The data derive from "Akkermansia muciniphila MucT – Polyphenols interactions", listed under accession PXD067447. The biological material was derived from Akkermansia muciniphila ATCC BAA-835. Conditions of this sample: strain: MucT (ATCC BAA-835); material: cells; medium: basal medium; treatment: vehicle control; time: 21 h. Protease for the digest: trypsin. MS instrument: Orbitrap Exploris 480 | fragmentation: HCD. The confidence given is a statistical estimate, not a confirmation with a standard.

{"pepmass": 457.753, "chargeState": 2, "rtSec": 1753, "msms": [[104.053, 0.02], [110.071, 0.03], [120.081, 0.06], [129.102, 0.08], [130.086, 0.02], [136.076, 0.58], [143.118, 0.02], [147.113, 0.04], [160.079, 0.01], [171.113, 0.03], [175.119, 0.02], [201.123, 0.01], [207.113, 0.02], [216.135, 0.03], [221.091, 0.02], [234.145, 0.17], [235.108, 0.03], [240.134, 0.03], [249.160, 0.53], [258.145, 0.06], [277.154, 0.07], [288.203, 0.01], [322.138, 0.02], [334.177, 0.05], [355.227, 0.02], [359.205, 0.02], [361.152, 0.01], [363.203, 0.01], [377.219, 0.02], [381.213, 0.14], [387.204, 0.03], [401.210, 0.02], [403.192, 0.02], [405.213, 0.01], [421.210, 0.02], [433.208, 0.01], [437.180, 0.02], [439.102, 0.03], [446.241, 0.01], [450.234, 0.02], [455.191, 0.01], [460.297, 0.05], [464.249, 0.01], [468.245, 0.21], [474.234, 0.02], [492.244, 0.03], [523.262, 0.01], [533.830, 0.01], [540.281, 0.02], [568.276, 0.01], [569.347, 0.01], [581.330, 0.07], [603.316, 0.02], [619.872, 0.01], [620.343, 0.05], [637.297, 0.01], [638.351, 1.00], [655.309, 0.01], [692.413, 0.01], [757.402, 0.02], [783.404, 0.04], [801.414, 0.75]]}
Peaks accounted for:
y1	147.113
y2	234.145
y3	381.213
y4	468.245
y5	581.330
y6	638.351
y7	801.414
y7++	401.210
b2	277.154
b3	334.177
y1-H2O	129.102
y1-NH3	130.086
y2-H2O	216.135
y3-H2O	363.203
y4-H2O	450.234
y6-H2O	620.343
y7-H2O	783.404
a2	249.160
GL-CO internal	143.118
GL internal	171.113
LS internal	201.123
SF-CO internal	207.113
YG internal	221.091
SF internal	235.108
GLS-H2O internal	240.134
GLS internal	258.145
SFS internal	322.138
GLSF internal	405.213
YGLS internal	421.210
Imm-F	120.081
Imm-Y	136.076
Leading candidate: IYGLSFSK - 99%
PTMs: none
Molecular formula: C44H67N9O12
Monoisotopic mass: 913.4909 Da
Matched intensity: 88%
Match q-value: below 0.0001
From protein: Glycosyl transferase family 2 (Amuc_1581, B2ULL4)
Protein's organism: Akkermansia muciniphila
Neutral mass: 913.491 Da
Residues the ladder does not order: none